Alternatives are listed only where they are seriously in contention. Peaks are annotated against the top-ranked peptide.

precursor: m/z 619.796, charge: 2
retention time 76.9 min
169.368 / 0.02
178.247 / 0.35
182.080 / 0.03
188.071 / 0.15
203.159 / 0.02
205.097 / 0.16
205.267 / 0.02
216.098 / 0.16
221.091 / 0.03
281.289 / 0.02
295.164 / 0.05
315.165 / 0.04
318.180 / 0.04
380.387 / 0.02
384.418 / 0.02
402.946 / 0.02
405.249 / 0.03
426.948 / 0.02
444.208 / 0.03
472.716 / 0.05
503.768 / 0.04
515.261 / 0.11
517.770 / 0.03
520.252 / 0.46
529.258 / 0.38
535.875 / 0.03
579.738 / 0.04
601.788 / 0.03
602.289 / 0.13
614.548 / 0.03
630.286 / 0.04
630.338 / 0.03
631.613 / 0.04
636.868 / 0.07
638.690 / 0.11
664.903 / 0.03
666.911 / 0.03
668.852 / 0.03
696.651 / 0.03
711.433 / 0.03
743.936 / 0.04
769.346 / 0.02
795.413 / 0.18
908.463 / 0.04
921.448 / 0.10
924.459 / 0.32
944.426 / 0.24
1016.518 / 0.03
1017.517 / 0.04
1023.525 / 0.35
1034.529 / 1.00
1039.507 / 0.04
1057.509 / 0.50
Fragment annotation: {"y1": 182.080, "b2": 216.098, "y2": 295.164, "b7^2": 472.716, "b8-H2O^2": 520.252, "b8^2": 529.258, "y6": 908.463, "b7": 944.426, "b8": 1057.509}
Peptide call: NTDFRYFIY
P(correct): 85%
Chemical formula: C60H79N13O16
Theoretical neutral mass: 1237.5768 Da
Share of listed intensity explained: 32%
Backbone bonds with an ion: 4 of 8
Source protein: Probable G-protein coupled receptor 174 (GPR174, Q9BXC1)
Neutral mass: 1237.577 Da
Residues the ladder does not order: N1-T2, F4-F7
Apparently also in the isolation window: SQVEWKYIW (2+, m/z 619.81): y1 205.097, b3 315.165, y2 318.180, b4 444.208, b5 630.286, y5 795.413, b7 921.448, y6 924.459, y7 1023.525, b8 1034.529

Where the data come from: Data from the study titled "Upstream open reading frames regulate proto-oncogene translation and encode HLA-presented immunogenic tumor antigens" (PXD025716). Organism of origin: Homo sapiens. Recorded for this sample: material: CD34-enriched hematopoietic progenitor cells from mobilized blood; clinical group: benign (no hematological malignancy); extract: HLA class I peptides (W6/32 immunoaffinity); method: nano-LC-MS/MS, Orbitrap Fusion Lumos, CID, positive. No protease was used to prepare these peptides. Ion dissociation was performed by CID.